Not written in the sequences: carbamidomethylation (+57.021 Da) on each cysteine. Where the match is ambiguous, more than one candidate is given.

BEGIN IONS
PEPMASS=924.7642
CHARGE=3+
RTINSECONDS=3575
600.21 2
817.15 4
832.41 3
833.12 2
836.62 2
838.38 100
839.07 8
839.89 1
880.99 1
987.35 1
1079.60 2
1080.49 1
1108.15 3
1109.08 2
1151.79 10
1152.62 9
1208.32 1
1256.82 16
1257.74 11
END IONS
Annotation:
1108.15: y18(2+)
1151.79: y19(2+)
1256.82: y21(2+)
838.38: y21(3+)
Top hit: FIPISGWQGDNMIDKSENM[Oxidation]PWYK
Estimated probability: 0.50
Alternatives: FIPISGWQGDNM[Oxidation]IDKSENMPWYK (0.40)
The fragments leave the site open.
From protein: Elongation factor 1-alpha (Ef-1-alpha) (TCDM_04654, V5DGZ5)
Position in protein: 190-212
Organism: Trypanosoma cruzi

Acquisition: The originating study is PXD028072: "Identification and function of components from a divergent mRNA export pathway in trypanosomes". The sample comes from Trypanosoma cruzi Dm28c. The sample: strain: Dm28c; treatment: pull-down bait TcSub2. Digestion protease: trypsin. Spectrometer: LTQ Orbitrap XL ETD. Fragment masses are of low resolution, good to about 0.5 m/z.